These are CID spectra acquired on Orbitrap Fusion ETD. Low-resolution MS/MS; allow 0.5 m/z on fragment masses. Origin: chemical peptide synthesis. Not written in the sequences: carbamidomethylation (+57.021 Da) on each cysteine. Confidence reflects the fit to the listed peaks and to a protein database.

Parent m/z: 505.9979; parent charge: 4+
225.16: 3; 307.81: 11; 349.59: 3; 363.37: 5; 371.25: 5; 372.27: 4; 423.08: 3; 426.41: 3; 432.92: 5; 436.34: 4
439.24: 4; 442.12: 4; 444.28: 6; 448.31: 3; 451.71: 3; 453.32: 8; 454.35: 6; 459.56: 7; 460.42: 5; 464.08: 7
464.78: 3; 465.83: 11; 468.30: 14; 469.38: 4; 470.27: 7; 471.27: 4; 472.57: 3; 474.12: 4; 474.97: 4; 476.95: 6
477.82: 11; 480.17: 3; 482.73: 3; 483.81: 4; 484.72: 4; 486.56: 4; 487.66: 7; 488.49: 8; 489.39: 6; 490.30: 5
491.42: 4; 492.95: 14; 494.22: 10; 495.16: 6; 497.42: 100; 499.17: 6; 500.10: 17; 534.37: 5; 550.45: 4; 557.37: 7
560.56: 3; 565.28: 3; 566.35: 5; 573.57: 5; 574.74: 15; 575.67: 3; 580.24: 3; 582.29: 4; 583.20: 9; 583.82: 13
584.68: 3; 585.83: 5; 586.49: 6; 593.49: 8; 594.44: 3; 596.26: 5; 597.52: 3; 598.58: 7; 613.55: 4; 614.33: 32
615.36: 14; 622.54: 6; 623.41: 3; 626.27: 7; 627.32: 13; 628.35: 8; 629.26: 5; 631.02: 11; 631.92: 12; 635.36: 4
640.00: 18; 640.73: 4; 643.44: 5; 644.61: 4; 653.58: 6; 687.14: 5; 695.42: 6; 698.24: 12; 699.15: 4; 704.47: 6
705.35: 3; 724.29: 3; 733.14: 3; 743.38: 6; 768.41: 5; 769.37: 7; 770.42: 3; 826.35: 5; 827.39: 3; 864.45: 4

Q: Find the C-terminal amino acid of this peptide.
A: Lysine, symbol K.

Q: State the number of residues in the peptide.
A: Peptide length = 19 residues.

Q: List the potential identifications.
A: HSGSEEAQKPNLEGSVSHK (99%)

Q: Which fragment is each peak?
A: 371.25 -> y(3); 557.37 -> y(5); 614.33 -> y(6); 307.81 -> y(6)^2; 743.38 -> y(7); 465.83 -> y(13)^3; 225.16 -> b(2); 627.32 -> b(6); 698.24 -> b(7); 826.35 -> b(8); 477.82 -> b(9)^2; 583.20 -> b(11)^2; 640.00 -> b(12)^2; 631.02 -> b(12)-H2O^2; 615.36 -> y(6) 13C; 699.15 -> b(7) 13C

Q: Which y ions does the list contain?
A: y3, y5, y6, y7 and y13.

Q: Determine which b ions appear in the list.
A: b2, b6, b7, b8, b9, b11 and b12.

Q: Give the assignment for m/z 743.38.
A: At m/z 743.38 the ion is y(7), which denotes the last 7 residues (EGSVSHK), charge 1+.